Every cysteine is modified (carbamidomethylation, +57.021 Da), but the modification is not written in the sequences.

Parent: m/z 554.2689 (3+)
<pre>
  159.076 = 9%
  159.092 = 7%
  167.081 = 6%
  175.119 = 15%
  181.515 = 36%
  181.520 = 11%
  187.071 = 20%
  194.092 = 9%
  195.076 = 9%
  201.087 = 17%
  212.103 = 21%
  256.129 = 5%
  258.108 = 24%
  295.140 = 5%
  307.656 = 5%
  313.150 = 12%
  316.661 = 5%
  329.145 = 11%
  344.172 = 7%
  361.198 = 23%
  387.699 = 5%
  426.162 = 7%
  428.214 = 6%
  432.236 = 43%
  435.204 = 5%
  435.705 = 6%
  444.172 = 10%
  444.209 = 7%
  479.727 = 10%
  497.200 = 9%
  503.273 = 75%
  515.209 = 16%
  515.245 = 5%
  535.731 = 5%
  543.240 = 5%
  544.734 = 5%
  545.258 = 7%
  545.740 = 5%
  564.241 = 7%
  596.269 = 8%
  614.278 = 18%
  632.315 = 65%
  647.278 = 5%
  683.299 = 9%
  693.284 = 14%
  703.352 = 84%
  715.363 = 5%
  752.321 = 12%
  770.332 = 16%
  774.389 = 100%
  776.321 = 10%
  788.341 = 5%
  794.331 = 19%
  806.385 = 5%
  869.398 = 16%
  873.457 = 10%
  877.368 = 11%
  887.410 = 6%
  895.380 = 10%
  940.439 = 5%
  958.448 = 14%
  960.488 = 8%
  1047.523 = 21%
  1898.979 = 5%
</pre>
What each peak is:
175.12,y1
361.20,y2
432.24,y3
503.27,y4
632.32,y5
316.66,y5²⁺
703.35,y6
774.39,y7
387.70,y7²⁺
873.46,y8
960.49,y9
1047.52,y10
187.07,b2
258.11,b3
444.17,b5
515.21,b6
614.28,b7
788.34,b9
887.41,b10
958.45,b11
344.17,y2-NH3
307.66,y5-H2O²⁺
426.16,b5-H2O
497.20,b6-H2O
596.27,b7-H2O
683.30,b8-H2O
770.33,b9-H2O
869.40,b10-H2O
940.44,b11-H2O
159.08,a2
201.09,EA internal
329.15,AGEA internal
159.09,imm. W
Suggested sequence: ADAGEAVSSVAAEAAWR
Confidence: confident, 99%
Elemental formula: C70H109N21O26
Precursor error: -0.2 ppm
Matched intensity: 71%
Order not fixed by the main ion series: A1-D2, G4-E5

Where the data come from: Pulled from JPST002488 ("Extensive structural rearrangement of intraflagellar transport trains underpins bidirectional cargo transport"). Sample: Chlamydomonas reinhardtii. Conditions of this sample: strain: CC-4422 (dhc1b-3, mt+); genotype: dhc1b-3 temperature-sensitive dynein-2 heavy chain mutant; material: cilia; treatment: 34 °C for 10 hours, in situ DSSO cross-linking; medium: Tris-acetate-phosphate (TAP); extract: DSSO cross-linked peptides, size exclusion chromatography fraction; fraction: SEC C4. Digested with trypsin. Spectra from Orbitrap Eclipse.